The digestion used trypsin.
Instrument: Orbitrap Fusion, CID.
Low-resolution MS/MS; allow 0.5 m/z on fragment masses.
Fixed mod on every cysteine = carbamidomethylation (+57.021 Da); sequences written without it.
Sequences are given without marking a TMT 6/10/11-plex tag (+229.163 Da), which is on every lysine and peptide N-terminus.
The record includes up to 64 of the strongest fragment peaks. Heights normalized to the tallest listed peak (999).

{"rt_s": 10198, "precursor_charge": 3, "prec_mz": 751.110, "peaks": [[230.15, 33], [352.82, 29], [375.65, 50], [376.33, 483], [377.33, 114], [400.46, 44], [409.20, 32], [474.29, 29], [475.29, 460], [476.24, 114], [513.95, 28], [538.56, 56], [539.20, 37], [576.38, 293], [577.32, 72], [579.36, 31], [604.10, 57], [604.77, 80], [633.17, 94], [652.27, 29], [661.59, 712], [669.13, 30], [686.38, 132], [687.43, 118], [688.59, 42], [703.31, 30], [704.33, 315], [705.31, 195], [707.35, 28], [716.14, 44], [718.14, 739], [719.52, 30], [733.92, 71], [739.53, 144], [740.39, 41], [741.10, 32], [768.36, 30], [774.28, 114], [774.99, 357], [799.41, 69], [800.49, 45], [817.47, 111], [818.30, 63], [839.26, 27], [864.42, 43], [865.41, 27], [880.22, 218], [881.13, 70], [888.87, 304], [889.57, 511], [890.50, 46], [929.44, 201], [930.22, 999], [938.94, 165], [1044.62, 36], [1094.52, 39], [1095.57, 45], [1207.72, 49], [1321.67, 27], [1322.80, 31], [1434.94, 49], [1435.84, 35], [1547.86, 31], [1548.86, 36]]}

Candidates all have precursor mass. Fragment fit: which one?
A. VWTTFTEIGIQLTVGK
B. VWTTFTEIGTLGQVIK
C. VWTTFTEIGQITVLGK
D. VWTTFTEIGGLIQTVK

D fits best. The matched b and y ions number 9 for A, 9 for B, 8 for C and 17 for D.

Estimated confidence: 99%
Assignments: 352.82 y4^2+ | 376.33 y1 | 377.33 y1 isotope | 409.20 y5^2+ | 475.29 y2 | 476.24 y2 isotope | 576.38 y3 | 577.32 y3 isotope | 579.36 y9^2+ | 604.77 b8^2+ | 633.17 b9^2+ | 652.27 b10-H2O^2+ | 661.59 b10^2+ | 686.38 y4-H2O | 704.33 y4 | 718.14 b11^2+ | 774.28 b12^2+ | 799.41 y5-H2O | 817.47 y5 | 818.30 y5 isotope | 864.42 b5 | 865.41 b5 isotope | 880.22 b14-H2O^2+ | 888.87 b14^2+ | 929.44 b15-H2O^2+ | 938.94 b15^2+ | 1044.62 y8 | 1094.52 b7 | 1207.72 b8 | 1321.67 b10 | 1547.86 b12 | 1548.86 b12 isotope